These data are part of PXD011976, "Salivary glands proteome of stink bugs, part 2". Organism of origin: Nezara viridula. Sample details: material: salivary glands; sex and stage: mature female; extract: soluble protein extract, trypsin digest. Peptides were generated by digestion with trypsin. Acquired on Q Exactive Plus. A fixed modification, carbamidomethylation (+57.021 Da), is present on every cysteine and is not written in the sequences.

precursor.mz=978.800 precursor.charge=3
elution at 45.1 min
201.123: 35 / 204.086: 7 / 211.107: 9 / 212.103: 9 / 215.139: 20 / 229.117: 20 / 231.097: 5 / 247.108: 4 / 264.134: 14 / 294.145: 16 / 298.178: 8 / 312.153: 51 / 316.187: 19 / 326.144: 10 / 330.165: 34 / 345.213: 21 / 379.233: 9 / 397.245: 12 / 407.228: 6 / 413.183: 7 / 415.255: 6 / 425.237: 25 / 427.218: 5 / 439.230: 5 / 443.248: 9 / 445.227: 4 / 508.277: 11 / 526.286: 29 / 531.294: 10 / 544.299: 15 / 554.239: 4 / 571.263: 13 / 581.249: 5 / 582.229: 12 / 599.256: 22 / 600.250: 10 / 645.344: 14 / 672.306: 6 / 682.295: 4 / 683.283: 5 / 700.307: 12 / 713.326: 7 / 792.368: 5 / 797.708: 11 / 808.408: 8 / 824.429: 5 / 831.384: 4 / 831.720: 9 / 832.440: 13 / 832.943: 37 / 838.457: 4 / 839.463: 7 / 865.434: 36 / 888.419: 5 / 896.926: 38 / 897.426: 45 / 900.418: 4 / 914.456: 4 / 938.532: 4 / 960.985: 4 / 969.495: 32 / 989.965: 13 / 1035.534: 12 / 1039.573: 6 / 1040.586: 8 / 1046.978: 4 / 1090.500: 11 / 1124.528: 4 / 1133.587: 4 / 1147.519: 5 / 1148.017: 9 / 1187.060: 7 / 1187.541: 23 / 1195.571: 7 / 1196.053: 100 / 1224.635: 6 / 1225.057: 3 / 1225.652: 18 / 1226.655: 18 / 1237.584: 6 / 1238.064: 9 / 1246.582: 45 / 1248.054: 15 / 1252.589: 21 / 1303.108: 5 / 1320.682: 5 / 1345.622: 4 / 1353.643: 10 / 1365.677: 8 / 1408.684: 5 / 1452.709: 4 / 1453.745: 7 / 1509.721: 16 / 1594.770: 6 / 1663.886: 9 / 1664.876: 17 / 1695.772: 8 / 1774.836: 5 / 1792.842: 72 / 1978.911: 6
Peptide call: EVTITPNSNWPGEGSLGCGIGYGYLHR (0.99)
Mods: only the fixed ones | Elemental formula: C129H192N36O41S | Observed mass: 2933.378 Da
Peak identities: a2 (201.12); b2-18 (211.11); int PN (212.10); int TI (215.14); b2 (229.12); int TIT-18 (298.18); b3-18 (312.15); int TIT (316.19); b3 (330.17); a4 (415.26); b4-18 (425.24); b4 (443.25); b5-18 (526.29); b5 (544.30); int PNSNW (599.26); y5 (645.34); y6 (808.41); b8-18 (824.43); y7 (865.43); y17-17^2 (888.42); y17^2 (896.93); y17^2+i (897.43); y18^2 (989.97); y9 (1035.53); y19^2 (1046.98); y20^2 (1090.50); b10-18 (1124.53); y21^2 (1147.52); y21^2+i (1148.02); y22-18^2 (1187.06); y22-17^2 (1187.54); y10 (1195.57); y22^2 (1196.05); y23-18^2 (1237.58); y23-17^2 (1238.06); y23^2 (1246.58); y11 (1252.59); y24^2 (1303.11); y25^2 (1353.64); y12 (1365.68); y13 (1452.71); y14 (1509.72); y16 (1695.77); y17-18 (1774.84); y17 (1792.84); y18 (1978.91)